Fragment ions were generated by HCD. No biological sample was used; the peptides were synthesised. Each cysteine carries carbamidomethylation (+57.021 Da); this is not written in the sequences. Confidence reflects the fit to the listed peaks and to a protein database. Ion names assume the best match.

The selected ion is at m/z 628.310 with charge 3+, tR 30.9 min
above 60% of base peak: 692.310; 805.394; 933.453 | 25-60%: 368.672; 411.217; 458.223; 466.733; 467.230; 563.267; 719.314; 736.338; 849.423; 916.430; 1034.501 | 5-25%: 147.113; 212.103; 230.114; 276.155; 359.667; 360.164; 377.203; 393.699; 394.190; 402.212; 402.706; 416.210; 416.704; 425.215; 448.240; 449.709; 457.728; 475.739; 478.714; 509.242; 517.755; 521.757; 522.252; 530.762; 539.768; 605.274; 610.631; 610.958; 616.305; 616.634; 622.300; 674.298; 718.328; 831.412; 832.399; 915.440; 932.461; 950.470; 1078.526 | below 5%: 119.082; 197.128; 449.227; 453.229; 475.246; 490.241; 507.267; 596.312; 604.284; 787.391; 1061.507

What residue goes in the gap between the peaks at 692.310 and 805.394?
The gap amounts to 113.084; the matching residue is leucine or isoleucine (L/I) at residue mass 113.084.

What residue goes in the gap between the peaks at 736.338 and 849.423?
The difference is 113.085, which corresponds to leucine or isoleucine (L/I), residue mass 113.084.

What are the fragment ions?
147.113: y1; 276.155: y2; 377.203: y3; 448.240: y4; 563.267: y5; 692.310: y6; 805.394: y7; 933.453: y8; 467.230: y8++; 1034.501: y9; 517.755: y9++; 507.267: b4; 622.300: b5; 736.338: b6; 368.672: b6++; 849.423: b7; 425.215: b7++; 950.470: b8; 475.739: b8++; 1078.526: b9; 539.768: b9++; 596.312: b10++; 674.298: y6-H2O; 787.391: y7-H2O; 915.440: y8-H2O; 916.430: y8-NH3; 458.223: y8-H2O++; 509.242: y9-NH3++; 490.241: b4-NH3; 604.284: b5-H2O; 605.274: b5-NH3; 718.328: b6-H2O; 719.314: b6-NH3; 359.667: b6-H2O++; 831.412: b7-H2O; 832.399: b7-NH3; 416.210: b7-H2O++; 416.704: b7-NH3++; 932.461: b8-H2O; 466.733: b8-H2O++; 1061.507: b9-NH3; 530.762: b9-H2O++; 212.103: internal-TQ-H2O; 230.114: internal-TQ

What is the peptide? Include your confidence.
{"QQHIDNITQIEDATEK": "99%"}

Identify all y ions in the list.
y1, y2, y3, y4, y5, y6, y7, y8 and y9.